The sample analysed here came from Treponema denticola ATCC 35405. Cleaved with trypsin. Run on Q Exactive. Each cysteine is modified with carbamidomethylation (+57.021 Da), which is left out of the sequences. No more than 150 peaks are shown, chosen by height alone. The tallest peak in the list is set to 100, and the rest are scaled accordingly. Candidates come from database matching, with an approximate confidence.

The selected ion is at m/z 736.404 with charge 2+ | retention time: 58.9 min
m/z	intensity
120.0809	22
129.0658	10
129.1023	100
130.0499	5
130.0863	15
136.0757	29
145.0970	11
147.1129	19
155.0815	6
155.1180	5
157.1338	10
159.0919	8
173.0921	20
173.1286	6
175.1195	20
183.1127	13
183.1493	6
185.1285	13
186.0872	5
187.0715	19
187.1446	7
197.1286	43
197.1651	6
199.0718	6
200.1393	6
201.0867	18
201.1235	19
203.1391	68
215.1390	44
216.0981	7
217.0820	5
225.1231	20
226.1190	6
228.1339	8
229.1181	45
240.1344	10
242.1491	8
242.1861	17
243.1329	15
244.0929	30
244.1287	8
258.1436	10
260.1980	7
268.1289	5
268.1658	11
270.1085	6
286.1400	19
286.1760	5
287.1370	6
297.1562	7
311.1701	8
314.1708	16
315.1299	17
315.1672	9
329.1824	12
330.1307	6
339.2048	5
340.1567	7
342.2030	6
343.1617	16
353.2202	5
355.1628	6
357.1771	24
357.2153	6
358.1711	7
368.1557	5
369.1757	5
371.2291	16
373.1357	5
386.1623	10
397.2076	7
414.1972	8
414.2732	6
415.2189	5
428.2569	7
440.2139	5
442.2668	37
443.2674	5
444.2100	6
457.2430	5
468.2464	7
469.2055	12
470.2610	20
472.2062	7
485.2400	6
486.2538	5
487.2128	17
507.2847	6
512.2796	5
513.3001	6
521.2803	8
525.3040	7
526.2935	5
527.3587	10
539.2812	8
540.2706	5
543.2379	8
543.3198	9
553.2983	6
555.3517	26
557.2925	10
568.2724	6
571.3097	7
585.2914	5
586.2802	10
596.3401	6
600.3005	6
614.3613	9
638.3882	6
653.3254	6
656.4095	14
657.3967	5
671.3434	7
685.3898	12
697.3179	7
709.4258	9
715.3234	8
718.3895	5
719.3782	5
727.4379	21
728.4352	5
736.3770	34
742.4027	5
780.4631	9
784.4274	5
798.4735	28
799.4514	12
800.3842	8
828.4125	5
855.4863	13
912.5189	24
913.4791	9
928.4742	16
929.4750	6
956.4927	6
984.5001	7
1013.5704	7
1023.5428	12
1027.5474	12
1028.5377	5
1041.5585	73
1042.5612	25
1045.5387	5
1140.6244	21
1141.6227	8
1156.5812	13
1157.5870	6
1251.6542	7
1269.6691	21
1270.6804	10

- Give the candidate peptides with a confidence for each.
  1. IKEAITAAGGEVEIA, 0.99

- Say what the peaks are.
  1041.5585 b11; 203.1391 y2; 442.2668 b4; 244.0929 int(GGE); 798.4735 b8; 555.3517 b5; 1042.5612 b11 isotope; 912.5189 b10; 727.4379 b7; 1269.6691 b13; 1140.6244 b12; 286.1400 int(GEV); 315.1299 int(AGGE); 242.1861 b2; 343.1617 int(GGEV); 314.1708 y3-H2O; 371.2291 b3; 185.1285 y2-H2O; 855.4863 b9; 329.1824 int(KEA); 1023.5428 b11-H2O; 268.1658 int(AIT-H2O); 1270.6804 b13 isotope; 527.3587 a5; 709.4258 b7-H2O; 780.4631 b8-H2O; 244.1287 int(TAA); 311.1701 int(KEA-H2O); 521.2803 b11++; 1141.6227 b12 isotope; 428.2569 b9++; 1013.5704 a11; 671.3434 y14-NH3++; 1251.6542 b13-H2O; 357.2153 int(AITA); 638.3882 b6-H2O; 226.1190 int(TAA-H2O); 342.2030 int(VEI); 414.2732 a4; 728.4352 b7 isotope; 286.1760 int(AIT); 186.0872 int(AGG); 353.2202 b3-H2O; 415.2189 int(EAIT); 512.2796 b11-H2O++; 443.2674 b4 isotope; 268.1289 int(GEV-H2O)

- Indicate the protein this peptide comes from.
  Large ribosomal subunit protein bL12 (rplL, Q73JJ6), residues 115 to 129.

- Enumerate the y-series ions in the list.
  y2.

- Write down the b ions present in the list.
  b2, b3, b4, b5, b7, b8, b9, b10, b11, b12 and b13.

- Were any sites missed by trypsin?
  Missed after K2; count 1.